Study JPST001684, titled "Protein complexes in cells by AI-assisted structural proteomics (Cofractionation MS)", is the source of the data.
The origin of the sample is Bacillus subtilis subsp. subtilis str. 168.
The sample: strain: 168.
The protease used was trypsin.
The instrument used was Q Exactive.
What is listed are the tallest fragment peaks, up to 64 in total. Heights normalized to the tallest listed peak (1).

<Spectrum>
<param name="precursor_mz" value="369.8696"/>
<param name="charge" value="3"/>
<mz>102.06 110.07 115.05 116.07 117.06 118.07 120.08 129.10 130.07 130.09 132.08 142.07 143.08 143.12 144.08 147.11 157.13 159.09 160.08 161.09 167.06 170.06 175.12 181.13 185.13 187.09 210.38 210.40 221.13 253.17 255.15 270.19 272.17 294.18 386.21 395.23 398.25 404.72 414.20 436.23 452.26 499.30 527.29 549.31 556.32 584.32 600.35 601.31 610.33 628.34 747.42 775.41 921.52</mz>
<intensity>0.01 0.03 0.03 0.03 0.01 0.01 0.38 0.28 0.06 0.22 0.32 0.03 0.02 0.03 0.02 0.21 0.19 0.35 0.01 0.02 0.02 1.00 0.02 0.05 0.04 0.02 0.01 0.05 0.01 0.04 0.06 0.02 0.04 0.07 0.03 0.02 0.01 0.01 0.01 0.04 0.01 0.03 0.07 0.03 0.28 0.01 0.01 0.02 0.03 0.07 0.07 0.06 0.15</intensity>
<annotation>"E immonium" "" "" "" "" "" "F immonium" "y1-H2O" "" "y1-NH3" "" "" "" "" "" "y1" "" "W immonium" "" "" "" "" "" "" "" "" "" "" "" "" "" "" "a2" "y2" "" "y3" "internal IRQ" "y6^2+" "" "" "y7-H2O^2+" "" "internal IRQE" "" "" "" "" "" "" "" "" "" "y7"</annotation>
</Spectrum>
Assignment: WIRQETFK [high, 99%]
Modifications: none
Calculated monoisotopic mass: 1106.5873 Da
Error: -0.3 ppm
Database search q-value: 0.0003
Protein: Uncharacterized protein YdcI (ydcI, O31489)
Taxon: Bacillus subtilis
Order not fixed by the main ion series: R3-E5